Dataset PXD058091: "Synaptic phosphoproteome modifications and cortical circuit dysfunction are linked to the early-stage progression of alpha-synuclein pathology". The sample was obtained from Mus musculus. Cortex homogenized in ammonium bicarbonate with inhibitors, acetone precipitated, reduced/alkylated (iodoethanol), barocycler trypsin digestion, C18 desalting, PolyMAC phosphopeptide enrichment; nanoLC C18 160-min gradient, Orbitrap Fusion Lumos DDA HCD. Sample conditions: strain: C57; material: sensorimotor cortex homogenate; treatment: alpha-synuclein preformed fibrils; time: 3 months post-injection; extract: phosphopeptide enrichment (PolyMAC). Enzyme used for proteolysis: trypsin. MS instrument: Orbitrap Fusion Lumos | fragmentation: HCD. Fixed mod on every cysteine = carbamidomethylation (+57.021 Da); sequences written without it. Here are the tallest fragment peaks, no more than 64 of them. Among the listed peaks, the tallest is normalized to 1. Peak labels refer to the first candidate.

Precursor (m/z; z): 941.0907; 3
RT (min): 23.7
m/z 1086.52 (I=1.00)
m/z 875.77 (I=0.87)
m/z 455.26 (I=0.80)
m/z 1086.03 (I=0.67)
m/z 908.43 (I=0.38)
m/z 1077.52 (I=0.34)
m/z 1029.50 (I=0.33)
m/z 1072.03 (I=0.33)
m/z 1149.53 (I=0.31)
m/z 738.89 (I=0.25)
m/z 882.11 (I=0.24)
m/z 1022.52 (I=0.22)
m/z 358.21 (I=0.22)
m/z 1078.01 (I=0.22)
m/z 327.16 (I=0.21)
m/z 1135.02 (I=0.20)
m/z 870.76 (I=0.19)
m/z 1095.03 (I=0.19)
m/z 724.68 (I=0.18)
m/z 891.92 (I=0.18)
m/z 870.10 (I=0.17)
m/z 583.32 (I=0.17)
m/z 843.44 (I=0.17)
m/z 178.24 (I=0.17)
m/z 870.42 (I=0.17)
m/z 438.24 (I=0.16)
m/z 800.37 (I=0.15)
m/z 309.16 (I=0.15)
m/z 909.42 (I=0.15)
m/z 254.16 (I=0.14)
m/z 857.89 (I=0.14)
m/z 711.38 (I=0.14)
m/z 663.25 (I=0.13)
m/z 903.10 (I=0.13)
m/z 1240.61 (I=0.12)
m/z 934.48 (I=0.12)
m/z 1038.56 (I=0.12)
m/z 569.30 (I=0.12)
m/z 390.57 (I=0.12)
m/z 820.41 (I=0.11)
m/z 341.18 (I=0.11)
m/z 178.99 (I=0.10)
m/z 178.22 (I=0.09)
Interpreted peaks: {"358.21": "y3 +PNK", "455.26": "y4 +P", "569.30": "y5 +N", "583.32": "y10^2", "738.89": "y13^2 +PVD", "254.16": "b2 +RP", "341.18": "y3-17", "438.24": "y4-17", "857.89": "b14-98^2", "1078.01": "b18-98^2", "1135.02": "b19-98^2", "908.43": "precursor-98^3", "309.16": "NPP internal"}
Candidate: RPNKQEES[Phospho]ES[Phospho]PVDRPLTENPPNK, probability 90%
PTMs: phosphorylation on S8 and phosphorylation on S10
Theoretical neutral mass: 2820.2481 Da
Mass error: +0.8 ppm
Protein match: SRSF protein kinase 1 (Srpk1, O70551)
Protein positions: 302-324
Neutral mass: 2820.250 Da
Order not fixed by the main ion series: R1-P2, N3-S10, P11-D13, R14-E18, P21-K23